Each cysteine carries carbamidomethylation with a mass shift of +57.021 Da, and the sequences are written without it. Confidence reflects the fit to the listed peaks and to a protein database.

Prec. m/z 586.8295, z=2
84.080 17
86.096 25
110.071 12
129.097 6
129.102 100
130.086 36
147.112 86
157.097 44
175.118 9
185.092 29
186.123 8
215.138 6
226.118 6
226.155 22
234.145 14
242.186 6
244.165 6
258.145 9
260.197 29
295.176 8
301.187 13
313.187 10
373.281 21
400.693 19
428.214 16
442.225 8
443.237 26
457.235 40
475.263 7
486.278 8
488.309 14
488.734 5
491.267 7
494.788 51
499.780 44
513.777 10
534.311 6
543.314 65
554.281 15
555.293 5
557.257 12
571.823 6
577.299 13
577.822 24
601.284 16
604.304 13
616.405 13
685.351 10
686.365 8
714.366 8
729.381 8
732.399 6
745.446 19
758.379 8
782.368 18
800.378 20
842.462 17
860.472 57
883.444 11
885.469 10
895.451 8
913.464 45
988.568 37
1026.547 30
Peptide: SPKDEKDIIK
Match probability: 99%
Mods: none
Formula: C51H89N13O18
Theoretical neutral mass: 1171.6449 Da
Backbone bonds with an ion: 9 of 9
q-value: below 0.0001
Residues the ladder does not order: none
Fragment ions:
84.080 17 (imm(K-17))
86.096 25 (imm(L/I))
110.071 12 (?)
129.097 6 (?)
129.102 100 (y_1-18)
130.086 36 (y_1-17)
147.112 86 (y_1)
157.097 44 (a_2)
175.118 9 (?)
185.092 29 (b_2)
186.123 8 (?)
215.138 6 (?)
226.118 6 (?)
226.155 22 (int PK)
234.145 14 (?)
242.186 6 (y_2-18)
244.165 6 (?)
258.145 9 (int EK)
260.197 29 (y_2)
295.176 8 (b_3-18)
301.187 13 (?)
313.187 10 (b_3)
373.281 21 (y_3)
400.693 19 (b_7^2)
428.214 16 (b_4)
442.225 8 (?)
443.237 26 (?)
457.235 40 (b_8^2)
475.263 7 (?)
486.278 8 (y_8-17^2)
488.309 14 (y_4)
488.734 5 (?)
491.267 7 (?)
494.788 51 (y_8^2)
499.780 44 (?)
513.777 10 (b_9^2)
534.311 6 (y_9-18^2)
543.314 65 (y_9^2)
554.281 15 (?)
555.293 5 (?)
557.257 12 (b_5)
571.823 6 (?)
577.299 13 (?)
577.822 24 (p-18^2)
601.284 16 (?)
604.304 13 (?)
616.405 13 (y_5)
685.351 10 (b_6)
686.365 8 (?)
714.366 8 (?)
729.381 8 (?)
732.399 6 (?)
745.446 19 (y_6)
758.379 8 (?)
782.368 18 (b_7-18)
800.378 20 (b_7)
842.462 17 (y_7-18)
860.472 57 (y_7)
883.444 11 (?)
885.469 10 (a_8)
895.451 8 (b_8-18)
913.464 45 (b_8)
988.568 37 (y_8)
1026.547 30 (b_9)

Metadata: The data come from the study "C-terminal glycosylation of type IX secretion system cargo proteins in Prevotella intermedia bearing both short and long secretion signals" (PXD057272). The specimen is from Prevotella intermedia ATCC 25611 = DSM 20706. Sample details: strain: ATCC 25611; medium: brain-heart infusion and tryptic soy broth with hemin, vitamin K and cysteine; time: 24 h growth. Peptides were generated by digestion with trypsin. These spectra were measured on Orbitrap Fusion Lumos.